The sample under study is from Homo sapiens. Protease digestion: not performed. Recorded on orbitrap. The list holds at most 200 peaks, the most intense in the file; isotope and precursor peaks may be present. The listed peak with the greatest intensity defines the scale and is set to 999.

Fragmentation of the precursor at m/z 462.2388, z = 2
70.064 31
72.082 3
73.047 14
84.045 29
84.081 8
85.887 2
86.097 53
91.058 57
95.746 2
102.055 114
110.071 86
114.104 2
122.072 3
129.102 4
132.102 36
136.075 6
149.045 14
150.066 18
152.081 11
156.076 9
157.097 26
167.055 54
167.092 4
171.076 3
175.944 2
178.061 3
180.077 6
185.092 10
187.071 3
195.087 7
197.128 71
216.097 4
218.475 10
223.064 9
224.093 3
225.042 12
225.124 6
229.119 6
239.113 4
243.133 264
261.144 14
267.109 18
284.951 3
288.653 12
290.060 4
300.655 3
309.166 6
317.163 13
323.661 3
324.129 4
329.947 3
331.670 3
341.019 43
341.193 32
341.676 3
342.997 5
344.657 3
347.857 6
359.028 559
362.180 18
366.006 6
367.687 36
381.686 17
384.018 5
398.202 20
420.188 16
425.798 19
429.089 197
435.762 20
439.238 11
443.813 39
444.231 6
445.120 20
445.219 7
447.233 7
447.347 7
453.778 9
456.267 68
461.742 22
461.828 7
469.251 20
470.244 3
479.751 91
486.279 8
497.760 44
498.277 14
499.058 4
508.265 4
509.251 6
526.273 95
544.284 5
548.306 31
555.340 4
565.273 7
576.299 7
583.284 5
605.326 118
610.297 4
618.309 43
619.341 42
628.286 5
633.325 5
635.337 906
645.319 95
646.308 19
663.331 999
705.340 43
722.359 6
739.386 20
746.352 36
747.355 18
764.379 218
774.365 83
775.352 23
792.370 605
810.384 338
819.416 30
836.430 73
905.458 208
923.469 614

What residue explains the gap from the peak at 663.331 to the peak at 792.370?
With a residue mass of 129.043, glutamate (E) matches the gap of 129.039.

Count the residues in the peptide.
8 amino acid residues.

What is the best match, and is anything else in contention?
{"SPRQGHEL": "99%"}

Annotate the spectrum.
663.331 [b6]; 635.337 [a6]; 923.469 [p]; 792.370 [b7]; 243.133 [y2-H2O]; 764.379 [a7]; 102.055 [immonium E]; 645.319 [b6-H2O]; 526.273 [b5]; 110.071 [immonium H]; 774.365 [b7-H2O]; 836.430 [y7]; 86.097 [immonium L/I]; 705.340 [internal-PRQGHE]; 132.102 [y1]; 341.193 [b3]; 70.064 [immonium P]; 819.416 [y7-NH3]; 84.045 [immonium E-H2O]; 157.097 [a2]; 775.352 [b7-NH3]; 398.202 [y3]; 739.386 [y6]; 469.251 [b4]; 646.308 [b6-NH3]; 261.144 [y2]; 498.277 [a5]; 439.238 [internal-PRQG]; 185.092 [b2]; 565.273 [y5-H2O]; 576.299 [internal-PRQGH]; 509.251 [b5-NH3]; 722.359 [y6-NH3]; 583.284 [y5]; 508.265 [b5-H2O]; 324.129 [internal-GHE]

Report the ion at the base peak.
m/z 663.331 is b6: the first 6 residues (SPRQGH), charge 1+.

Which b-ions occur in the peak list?
b2, b3, b4, b5, b6 and b7.

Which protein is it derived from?
Erbin (ERBIN, Q96RT1), residues 1310 to 1317.

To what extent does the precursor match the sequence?
The error is +1.0 ppm relative to the theoretical m/z of 462.2383.